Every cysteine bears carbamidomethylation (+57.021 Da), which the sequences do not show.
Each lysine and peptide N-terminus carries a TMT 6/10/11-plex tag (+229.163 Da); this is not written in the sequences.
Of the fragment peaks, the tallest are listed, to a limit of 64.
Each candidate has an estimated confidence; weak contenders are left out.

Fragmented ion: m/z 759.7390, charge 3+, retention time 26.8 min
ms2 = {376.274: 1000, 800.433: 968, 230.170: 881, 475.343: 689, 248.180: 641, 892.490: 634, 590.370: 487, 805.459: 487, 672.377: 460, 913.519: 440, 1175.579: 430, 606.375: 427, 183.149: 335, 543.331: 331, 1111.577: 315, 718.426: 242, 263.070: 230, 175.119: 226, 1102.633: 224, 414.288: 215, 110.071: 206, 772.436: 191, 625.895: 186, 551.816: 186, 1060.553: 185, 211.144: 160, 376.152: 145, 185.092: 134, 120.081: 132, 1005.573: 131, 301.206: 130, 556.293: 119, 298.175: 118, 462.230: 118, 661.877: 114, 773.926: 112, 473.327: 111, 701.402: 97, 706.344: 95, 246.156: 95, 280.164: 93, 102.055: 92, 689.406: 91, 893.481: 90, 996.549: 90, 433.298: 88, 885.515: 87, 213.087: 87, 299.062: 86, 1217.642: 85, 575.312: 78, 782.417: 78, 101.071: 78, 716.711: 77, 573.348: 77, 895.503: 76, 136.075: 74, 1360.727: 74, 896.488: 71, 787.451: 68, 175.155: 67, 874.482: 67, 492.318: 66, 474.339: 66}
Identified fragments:
376.274: y1 +K
475.343: y2 +V
590.370: y3 +D
718.426: y4 +Q
805.459: y5 +S
892.490: y6 +S
1005.573: y7 +L
1102.633: y8 +P
551.816: y8^2+
1217.642: y9 +D
301.206: b1 +A
414.288: b2 +L
543.331: b3 +E
672.377: b4 +E
800.433: b5 +Q
913.519: b6 +L
1060.553: b7 +M[Oxidation]
1175.579: b8 +D
573.348: y3-NH3
701.402: y4-NH3
787.451: y5-H2O
874.482: y6-H2O
782.417: b5-H2O
895.503: b6-H2O
896.488: b6-NH3
996.549: b7-CH4SO
1111.577: b8-CH4SO
772.436: a5
885.515: a6
183.149: int(PL-CO)
185.092: int(DP-CO)
211.144: int(PL)
213.087: int(DP)
263.070: int(M[Oxidation]D)
280.164: int(PLS-H2O)
298.175: int(PLS)
376.152: int(LM[Oxidation]D)
101.071: Imm-Q
102.055: Imm-E
230.170: intact tag
Sequence: ALEEQLM[Oxidation]DPLSSQDVK (prob. 99%)
Modifications: oxidation on M7; Chemical formula: C92[13C]8H167N21[15N]2O34S; Theoretical neutral mass: 2276.1976 Da; Matched intensity: 76%; Bond coverage: 15 of 15; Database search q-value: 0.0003; Taxon: Gallus gallus

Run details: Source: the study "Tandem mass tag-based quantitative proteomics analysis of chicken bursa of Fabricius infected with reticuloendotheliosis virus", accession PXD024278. The specimen is from Gallus gallus. Recorded for this sample: strain: specific-pathogen-free chicken; material: bursa of Fabricius; fraction: 5. Proteolysis was carried out with trypsin. The instrument in this experiment was Q Exactive Plus; ions were fragmented by HCD.